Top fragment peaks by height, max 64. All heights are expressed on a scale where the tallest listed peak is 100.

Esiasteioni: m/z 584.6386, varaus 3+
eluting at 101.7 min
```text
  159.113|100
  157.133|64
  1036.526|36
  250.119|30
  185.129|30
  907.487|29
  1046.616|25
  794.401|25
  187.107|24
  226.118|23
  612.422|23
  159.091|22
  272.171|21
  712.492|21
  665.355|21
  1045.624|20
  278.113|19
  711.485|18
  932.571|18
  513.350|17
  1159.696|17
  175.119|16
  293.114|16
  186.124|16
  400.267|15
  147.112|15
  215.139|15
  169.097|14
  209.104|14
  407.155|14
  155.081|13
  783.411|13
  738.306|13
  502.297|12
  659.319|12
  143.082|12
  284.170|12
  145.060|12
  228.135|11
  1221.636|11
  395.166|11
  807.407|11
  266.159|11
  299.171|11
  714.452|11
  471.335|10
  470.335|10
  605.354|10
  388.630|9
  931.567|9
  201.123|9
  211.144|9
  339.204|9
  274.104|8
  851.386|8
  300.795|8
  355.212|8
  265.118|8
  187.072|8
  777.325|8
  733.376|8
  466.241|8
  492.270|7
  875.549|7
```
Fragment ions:
y(1) +R 175.119
y(4) +EVV 502.297
y(5) +Y 665.355
y(6) +E 794.401
y(7) +I 907.487
y(8) +E 1036.526
y(9) +K[Carbamidomethyl] 1221.636
y(12)^2 +TGW 783.411
b(2) +SV 187.107
b(2)-H2O 169.097
a(2) 159.113
Imm-W 159.091
Top hit: SVTGWK[Carbamidomethyl]EIEYEVVR
Certainty: high
Competing matches: n/a
Elemental formula: C79H122N20O25
Theoretical neutral mass: 1750.8890 Da
Error: +2.8 ppm
Share of listed intensity explained: 30%
Measured neutral mass: 1750.894 Da

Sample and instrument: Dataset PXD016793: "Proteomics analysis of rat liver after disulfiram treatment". Material from Rattus norvegicus was analysed. Peptides were generated by digestion with trypsin. MS/MS on Q Exactive, fragmentation by HCD.